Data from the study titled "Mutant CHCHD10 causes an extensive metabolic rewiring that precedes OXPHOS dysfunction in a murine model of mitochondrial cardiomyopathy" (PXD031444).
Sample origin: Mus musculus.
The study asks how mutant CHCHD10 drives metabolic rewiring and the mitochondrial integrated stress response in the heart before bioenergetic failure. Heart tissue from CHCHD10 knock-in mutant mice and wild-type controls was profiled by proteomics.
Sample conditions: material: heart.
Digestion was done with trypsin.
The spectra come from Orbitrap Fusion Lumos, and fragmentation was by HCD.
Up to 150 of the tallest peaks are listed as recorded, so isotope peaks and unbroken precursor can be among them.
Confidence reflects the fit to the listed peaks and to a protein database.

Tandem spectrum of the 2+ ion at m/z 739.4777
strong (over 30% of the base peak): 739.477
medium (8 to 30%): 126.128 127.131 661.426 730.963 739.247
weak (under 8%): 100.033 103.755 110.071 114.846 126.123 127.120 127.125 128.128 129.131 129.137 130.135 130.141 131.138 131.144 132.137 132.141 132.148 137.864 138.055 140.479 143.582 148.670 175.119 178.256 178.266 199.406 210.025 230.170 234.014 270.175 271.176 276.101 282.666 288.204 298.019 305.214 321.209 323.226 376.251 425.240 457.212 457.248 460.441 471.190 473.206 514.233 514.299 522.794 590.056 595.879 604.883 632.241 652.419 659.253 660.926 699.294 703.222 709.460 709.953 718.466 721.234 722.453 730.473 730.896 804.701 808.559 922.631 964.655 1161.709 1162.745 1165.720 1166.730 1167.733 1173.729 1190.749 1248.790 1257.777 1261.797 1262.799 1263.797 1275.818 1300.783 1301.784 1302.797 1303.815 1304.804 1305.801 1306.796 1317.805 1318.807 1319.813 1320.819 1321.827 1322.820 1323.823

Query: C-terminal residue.
R, that is, arginine.

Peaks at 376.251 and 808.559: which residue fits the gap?
The spacing of 432.308 matches lysine (K) with a TMTpro tag, whose residue mass is 432.302.

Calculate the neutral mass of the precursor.
Mass (neutral) 1476.941 Da, computed as (m/z − 1.00728) × 2.

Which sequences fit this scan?
(+304.21)-AK(+304.21)RPELR
Confidence: strong

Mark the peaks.
prec^2 739.477; prec-NH3^2 730.963; reporter 126.128; reporter 127.131; reporter 128.128; reporter 132.141; reporter 131.144; reporter 129.131; reporter 131.138; b5 1190.749; reporter 127.125; reporter 130.141; reporter 132.148; y2 288.204; reporter 129.137; reporter 130.135; y1 175.119; y4 514.299; b6^2 652.419; b5^2 595.879; prec-H2O^2 730.473; b3 964.655; whole tag 305.214; b5-NH3 1173.729; b1 376.251; y2-NH3 271.176; b2 808.559; reporter 132.137; reporter 127.120; reporter 126.123

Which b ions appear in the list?
b1, b2, b3, b5 and b6.

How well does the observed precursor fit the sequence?
Calculated m/z: 739.4766; error: +1.5 ppm.

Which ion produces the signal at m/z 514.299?
The peak at m/z 514.299 belongs to y4, i.e. the last 4 residues (PELR), charge 1+.

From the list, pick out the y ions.
y1, y2 and y4.